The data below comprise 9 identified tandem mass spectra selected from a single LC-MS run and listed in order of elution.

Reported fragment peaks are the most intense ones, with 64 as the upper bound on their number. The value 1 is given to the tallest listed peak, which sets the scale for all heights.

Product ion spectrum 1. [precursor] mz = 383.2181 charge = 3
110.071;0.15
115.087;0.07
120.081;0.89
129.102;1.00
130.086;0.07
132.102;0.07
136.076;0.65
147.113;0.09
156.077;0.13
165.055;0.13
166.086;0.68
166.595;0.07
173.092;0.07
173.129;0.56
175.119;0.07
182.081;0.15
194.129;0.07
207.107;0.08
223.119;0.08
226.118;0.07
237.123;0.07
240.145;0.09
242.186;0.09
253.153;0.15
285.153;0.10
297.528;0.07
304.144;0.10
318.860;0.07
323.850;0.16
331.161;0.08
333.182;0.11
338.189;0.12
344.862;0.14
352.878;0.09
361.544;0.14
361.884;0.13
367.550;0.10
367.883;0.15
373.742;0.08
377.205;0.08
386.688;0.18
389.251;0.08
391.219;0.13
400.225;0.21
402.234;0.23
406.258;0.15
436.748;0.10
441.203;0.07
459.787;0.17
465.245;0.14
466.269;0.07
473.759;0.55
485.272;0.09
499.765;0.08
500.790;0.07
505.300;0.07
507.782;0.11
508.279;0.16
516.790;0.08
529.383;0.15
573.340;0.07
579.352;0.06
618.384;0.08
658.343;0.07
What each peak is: 166.086 [y1], 237.123 [y2], 466.269 [y4], 579.352 [y5], 304.144 [b2], 441.203 [b3], 285.153 [b4^2], 240.145 [b2-64], 377.205 [b3-64], 505.300 [b4-64], 618.384 [b5-64], 333.182 [b5-17^2], 361.884 [precursor-64^3], 110.071 [imm(H)], 120.081 [imm(F)]
Leading candidate: M[Oxidation]RHKLKTAF
How sure: 99%
Molecular formula: C51H86N16O12S
Precursor mass error: -0.6 ppm
From protein: FACT complex subunit SPT16 (SUPT16H, Q9Y5B9)
Position in protein: 772-780
Order taken from the database: M1-R2, K6-T7

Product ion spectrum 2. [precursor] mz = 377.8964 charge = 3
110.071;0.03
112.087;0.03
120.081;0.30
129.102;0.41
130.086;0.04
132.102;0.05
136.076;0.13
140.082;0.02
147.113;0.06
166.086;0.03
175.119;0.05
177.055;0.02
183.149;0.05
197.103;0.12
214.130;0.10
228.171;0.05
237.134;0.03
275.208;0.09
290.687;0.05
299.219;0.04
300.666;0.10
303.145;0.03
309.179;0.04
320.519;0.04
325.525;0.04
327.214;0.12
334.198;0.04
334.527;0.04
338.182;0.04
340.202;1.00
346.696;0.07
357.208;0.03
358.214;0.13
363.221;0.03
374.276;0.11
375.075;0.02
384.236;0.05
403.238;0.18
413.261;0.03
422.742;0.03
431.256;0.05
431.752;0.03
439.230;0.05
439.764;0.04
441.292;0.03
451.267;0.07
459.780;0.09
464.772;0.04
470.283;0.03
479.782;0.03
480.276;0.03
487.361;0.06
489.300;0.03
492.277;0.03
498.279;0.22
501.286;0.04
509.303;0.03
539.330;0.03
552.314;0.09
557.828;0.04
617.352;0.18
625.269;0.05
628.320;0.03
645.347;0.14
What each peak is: 132.102 [y1], 451.267 [y3], 552.314 [y4], 403.238 [y6^2], 459.780 [y7^2], 214.130 [b2], 327.214 [b3], 290.687 [b5^2], 422.742 [b7^2], 197.103 [b2-17], 492.277 [b8-17^2], 299.219 [a3], 112.087 [imm(R-17)], 136.076 [imm(Y)]
Leading candidate: GRLPRTYRL
How sure: 99%
Molecular formula: C50H86N18O12
Precursor mass error: +0.1 ppm
From protein: Mitochondrial-processing peptidase subunit alpha (PMPCA, Q10713)
Position in protein: 515-523
Order taken from the database: G1-R2, P4-R5
Apparently also in the isolation window: GRIGNFIVKK, charge 3, m/z 377.90; its peaks: 147.113 [y1], 275.208 [y2], 374.276 [y3], 384.236 [b4], 487.361 [y4], 498.279 [b5], 645.347 [b6]

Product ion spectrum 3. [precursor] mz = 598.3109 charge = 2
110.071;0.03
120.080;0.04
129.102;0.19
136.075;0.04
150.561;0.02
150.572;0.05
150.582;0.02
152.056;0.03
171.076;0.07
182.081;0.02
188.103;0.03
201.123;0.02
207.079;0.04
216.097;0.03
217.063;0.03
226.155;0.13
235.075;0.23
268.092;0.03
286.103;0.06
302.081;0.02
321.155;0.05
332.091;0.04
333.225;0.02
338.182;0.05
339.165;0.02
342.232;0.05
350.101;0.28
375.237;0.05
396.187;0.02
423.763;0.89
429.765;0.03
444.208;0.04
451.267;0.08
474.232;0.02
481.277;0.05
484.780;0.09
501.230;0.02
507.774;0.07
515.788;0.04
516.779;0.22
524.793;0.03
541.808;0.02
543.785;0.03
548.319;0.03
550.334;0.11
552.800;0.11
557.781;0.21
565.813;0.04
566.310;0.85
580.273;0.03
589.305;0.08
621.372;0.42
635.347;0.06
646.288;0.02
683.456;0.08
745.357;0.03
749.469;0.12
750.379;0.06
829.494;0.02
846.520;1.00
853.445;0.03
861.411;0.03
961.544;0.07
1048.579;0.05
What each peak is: 182.081 [y1], 338.182 [y2], 451.267 [y3], 550.334 [y4], 621.372 [y5], 749.469 [y6], 375.237 [y6^2], 846.520 [y7], 423.763 [y7^2], 961.544 [y8], 481.277 [y8^2], 1048.579 [y9], 524.793 [y9^2], 235.075 [b2], 350.101 [b3], 646.288 [b6], 745.357 [b7], 507.774 [b9^2], 321.155 [y2-17], 829.494 [y7-17], 515.788 [y9-18^2], 171.076 [b2-64], 217.063 [b2-18], 286.103 [b3-64], 332.091 [b3-18], 207.079 [a2], 566.310 [precursor-64^2], 589.305 [precursor-18^2], 226.155 [int(PK)], 136.075 [imm(Y)]
Leading candidate: M[Oxidation]SDPKAVLRY
How sure: 99%
Molecular formula: C52H86N14O16S
Precursor mass error: +0.5 ppm
From protein: Pigment epithelium-derived factor (SERPINF1, P36955)
Position in protein: 244-253
Order taken from the database: none

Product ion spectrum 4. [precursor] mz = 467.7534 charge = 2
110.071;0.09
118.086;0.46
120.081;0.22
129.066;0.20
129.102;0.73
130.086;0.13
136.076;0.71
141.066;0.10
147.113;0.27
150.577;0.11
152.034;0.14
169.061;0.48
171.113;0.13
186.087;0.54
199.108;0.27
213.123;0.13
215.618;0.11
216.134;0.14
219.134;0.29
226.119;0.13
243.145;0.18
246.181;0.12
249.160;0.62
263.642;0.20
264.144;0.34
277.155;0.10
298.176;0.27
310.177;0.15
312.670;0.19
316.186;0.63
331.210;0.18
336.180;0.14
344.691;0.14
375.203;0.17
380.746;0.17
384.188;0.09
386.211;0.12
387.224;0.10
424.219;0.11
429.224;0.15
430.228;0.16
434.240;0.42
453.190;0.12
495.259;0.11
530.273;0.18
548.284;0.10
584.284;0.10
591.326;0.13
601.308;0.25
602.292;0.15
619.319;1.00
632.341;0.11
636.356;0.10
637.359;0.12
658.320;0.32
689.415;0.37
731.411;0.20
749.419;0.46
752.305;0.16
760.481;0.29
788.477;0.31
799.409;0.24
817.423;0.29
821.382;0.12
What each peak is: 118.086 [y1], 219.134 [y2], 316.186 [y3], 387.224 [y4], 749.419 [y7], 186.087 [b2], 548.284 [b5], 619.319 [b6], 817.423 [b8], 298.176 [y3-18], 731.411 [y7-18], 169.061 [b2-17], 384.188 [b4-17], 530.273 [b5-18], 601.308 [b6-18], 602.292 [b6-17], 799.409 [b8-18], 591.326 [a6], 434.240 [int(SKFA)], 120.081 [imm(F)]
Leading candidate: GQSKFAPTV
How sure: 99%
Molecular formula: C42H67N11O13
Precursor mass error: +0.3 ppm
Order taken from the database: G1-Q2, S3-F5

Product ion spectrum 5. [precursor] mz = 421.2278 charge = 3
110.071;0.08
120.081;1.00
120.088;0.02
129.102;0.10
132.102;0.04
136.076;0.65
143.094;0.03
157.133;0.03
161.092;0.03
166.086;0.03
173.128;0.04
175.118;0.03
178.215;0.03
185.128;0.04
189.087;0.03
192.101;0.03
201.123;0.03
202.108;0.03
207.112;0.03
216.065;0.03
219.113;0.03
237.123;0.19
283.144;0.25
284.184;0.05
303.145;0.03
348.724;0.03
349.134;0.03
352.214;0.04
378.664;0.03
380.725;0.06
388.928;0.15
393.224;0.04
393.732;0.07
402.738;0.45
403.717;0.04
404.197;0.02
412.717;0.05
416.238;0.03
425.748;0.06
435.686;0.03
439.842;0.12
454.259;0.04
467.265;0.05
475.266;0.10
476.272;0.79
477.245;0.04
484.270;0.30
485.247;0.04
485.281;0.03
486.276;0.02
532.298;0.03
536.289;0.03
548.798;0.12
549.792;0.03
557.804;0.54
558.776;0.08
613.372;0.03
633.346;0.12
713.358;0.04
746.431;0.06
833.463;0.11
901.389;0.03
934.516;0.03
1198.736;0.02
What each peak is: 166.086 [y1], 393.224 [y3], 425.748 [y7^2], 476.272 [y8^2], 557.804 [y9^2], 548.798 [b9^2], 532.298 [y4-17], 633.346 [y5-17], 746.431 [y6-17], 833.463 [y7-17], 934.516 [y8-17], 467.265 [y8-18^2], 283.144 [a2], 161.092 [int(TS-28)], 173.128 [int(SI-28)], 189.087 [int(TS)], 201.123 [int(SI)], 120.081 [imm(F)], 136.076 [imm(Y)]
Leading candidate: FYTSITRARF
How sure: 99%
Molecular formula: C59H88N16O15
Precursor mass error: +0.1 ppm
Order taken from the database: S4-R7, A8-R9

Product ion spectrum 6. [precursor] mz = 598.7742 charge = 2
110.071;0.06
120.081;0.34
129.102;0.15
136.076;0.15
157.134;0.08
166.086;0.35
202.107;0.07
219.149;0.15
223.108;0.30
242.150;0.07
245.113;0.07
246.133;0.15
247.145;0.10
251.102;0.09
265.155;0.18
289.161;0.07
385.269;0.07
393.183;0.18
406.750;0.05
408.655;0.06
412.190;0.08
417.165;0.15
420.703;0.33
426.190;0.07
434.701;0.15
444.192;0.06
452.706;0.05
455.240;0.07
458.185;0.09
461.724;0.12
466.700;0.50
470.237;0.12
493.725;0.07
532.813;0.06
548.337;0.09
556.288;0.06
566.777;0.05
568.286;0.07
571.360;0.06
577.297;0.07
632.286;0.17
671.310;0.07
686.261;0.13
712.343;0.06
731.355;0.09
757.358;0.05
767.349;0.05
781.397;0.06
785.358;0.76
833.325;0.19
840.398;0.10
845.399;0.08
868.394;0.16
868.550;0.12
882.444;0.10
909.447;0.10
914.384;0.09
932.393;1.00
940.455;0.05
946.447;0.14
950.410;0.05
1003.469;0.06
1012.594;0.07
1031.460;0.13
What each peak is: 166.086 [y1], 265.155 [y2], 412.190 [y3], 950.410 [y8], 247.145 [b2], 455.240 [b4], 556.288 [b5], 671.310 [b6], 785.358 [b7], 393.183 [b7^2], 932.393 [b8], 466.700 [b8^2], 1031.460 [b9], 767.349 [b7-18], 868.394 [b8-64], 914.384 [b8-18], 458.185 [b8-17^2], 219.149 [a2], 757.358 [a7], 1003.469 [a9], 566.777 [precursor-64^2], 110.071 [imm(H)], 120.081 [imm(F)]
Leading candidate: VFAHTDNM[Oxidation]VF
How sure: 99%
Molecular formula: C54H77N13O16S
Precursor mass error: +0.5 ppm
From protein: N-acetyllactosaminide beta-1,3-N-acetylglucosaminyltransferase 3 (B3GNT3, Q9Y2A9)
Position in protein: 213-222
Order taken from the database: V1-F2, A3-H4

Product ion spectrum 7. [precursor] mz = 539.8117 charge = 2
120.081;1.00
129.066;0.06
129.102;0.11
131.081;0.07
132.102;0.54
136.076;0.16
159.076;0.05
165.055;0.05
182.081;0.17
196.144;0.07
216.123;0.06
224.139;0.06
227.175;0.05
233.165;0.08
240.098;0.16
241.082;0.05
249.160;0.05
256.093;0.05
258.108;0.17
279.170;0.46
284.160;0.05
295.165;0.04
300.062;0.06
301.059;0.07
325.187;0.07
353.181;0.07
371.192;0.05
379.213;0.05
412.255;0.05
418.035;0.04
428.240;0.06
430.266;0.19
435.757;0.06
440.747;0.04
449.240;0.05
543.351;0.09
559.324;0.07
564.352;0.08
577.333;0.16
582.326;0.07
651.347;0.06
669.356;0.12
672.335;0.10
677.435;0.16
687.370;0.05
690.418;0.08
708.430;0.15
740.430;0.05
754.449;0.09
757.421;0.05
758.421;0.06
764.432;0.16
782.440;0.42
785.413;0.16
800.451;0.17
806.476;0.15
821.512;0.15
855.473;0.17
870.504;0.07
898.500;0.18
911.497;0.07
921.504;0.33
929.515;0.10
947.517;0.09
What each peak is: 132.102 [y1], 279.170 [y2], 708.430 [y6], 821.512 [y7], 258.108 [b2], 371.192 [b3], 687.370 [b6], 800.451 [b7], 947.517 [b8], 690.418 [y6-18], 240.098 [b2-18], 241.082 [b2-17], 353.181 [b3-18], 582.326 [b5-18], 669.356 [b6-18], 782.440 [b7-18], 929.515 [b8-18], 430.266 [int(IKTS)], 449.240 [int(TSLF)], 120.081 [imm(F)]
Leading candidate: EQIKTSLFI
How sure: 99%
Molecular formula: C50H83N11O15
Precursor mass error: +1.7 ppm
From protein: FMR1-interacting protein NUFIP2 (NUFIP2, Q7Z417)
Position in protein: 465-473
Order taken from the database: E1-Q2, K4-S6
Apparently also in the isolation window: GTDELRLLY, charge 2, m/z 540.29; its peaks: 159.076 [b2], 182.081 [y1], 295.165 [y2], 564.352 [y4], 672.335 [b6], 677.435 [y5], 785.413 [b7], 806.476 [y6], 898.500 [b8], 921.504 [y7]

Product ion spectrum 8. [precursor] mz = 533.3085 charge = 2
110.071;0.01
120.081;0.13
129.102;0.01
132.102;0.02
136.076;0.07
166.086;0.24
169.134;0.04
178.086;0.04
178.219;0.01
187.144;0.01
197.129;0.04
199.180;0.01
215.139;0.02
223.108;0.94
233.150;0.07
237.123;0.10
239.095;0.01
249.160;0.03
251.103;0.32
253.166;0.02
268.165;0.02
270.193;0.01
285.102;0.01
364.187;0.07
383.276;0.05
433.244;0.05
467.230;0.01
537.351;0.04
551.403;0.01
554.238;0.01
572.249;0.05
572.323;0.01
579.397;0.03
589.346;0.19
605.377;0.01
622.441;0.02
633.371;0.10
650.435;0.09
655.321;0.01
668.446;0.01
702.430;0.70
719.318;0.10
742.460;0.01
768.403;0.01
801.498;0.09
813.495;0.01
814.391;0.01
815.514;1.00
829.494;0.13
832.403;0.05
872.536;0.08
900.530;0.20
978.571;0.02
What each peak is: 166.086 [y1], 237.123 [y2], 433.244 [y4], 589.346 [y5], 702.430 [y6], 815.514 [y7], 978.571 [y8], 251.103 [b2], 364.187 [b3], 633.371 [b5], 829.494 [b7], 900.530 [b8], 572.323 [y5-17], 223.108 [a2], 605.377 [a5], 801.498 [a7], 872.536 [a8], 169.134 [int(PV-28)], 197.129 [int(PV)], 268.165 [int(PVA)], 270.193 [int(LR)], 383.276 [int(ILR)], 120.081 [imm(F)], 136.076 [imm(Y)]
Leading candidate: SYILRPVAF
How sure: 99%
Molecular formula: C52H80N12O12
Precursor mass error: +0.5 ppm
From protein: Sodium/nucleoside cotransporter 1 (SLC28A1, O00337)
Position in protein: 465-473
Order taken from the database: P6-V7

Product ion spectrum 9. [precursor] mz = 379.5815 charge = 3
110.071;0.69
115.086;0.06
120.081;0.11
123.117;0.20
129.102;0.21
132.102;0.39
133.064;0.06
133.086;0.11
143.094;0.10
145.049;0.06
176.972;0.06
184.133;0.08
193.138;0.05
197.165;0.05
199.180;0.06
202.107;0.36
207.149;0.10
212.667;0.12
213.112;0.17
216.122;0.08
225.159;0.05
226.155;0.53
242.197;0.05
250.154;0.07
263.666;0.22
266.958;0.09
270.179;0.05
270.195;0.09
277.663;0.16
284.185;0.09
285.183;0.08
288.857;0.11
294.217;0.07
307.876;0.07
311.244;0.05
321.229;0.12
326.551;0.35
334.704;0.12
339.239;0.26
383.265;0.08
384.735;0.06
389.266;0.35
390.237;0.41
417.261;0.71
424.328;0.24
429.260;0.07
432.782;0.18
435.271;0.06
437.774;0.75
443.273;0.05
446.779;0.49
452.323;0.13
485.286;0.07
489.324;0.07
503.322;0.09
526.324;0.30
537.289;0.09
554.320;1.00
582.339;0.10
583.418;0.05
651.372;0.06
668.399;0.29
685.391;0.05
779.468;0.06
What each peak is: 132.102 [y1], 583.418 [y5], 270.195 [b2], 417.261 [b3], 554.320 [b4], 277.663 [b4^2], 651.372 [b5], 779.468 [b6], 390.237 [b6^2], 446.779 [b7^2], 503.322 [b8^2], 537.289 [b4-17], 437.774 [b7-18^2], 242.197 [a2], 389.266 [a3], 526.324 [a4], 226.155 [int(PK)], 339.239 [int(PKL)], 452.323 [int(PKLI)], 110.071 [imm(H)], 120.081 [imm(F)]
Leading candidate: RLFHPKLII
How sure: 99%
Molecular formula: C56H93N15O10
Precursor mass error: -0.3 ppm
From protein: Serine hydroxymethyltransferase, cytosolic (SHMT1, P34896)
Position in protein: 191-199
Order taken from the database: R1-L2

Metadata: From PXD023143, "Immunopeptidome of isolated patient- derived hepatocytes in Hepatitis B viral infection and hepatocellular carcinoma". Taxon: Homo sapiens. Sample details: extract: HLA-I bound peptides (immunoprecipitation). Undigested sample; no protease applied. Instrument: Orbitrap Fusion Lumos; fragmentation: HCD.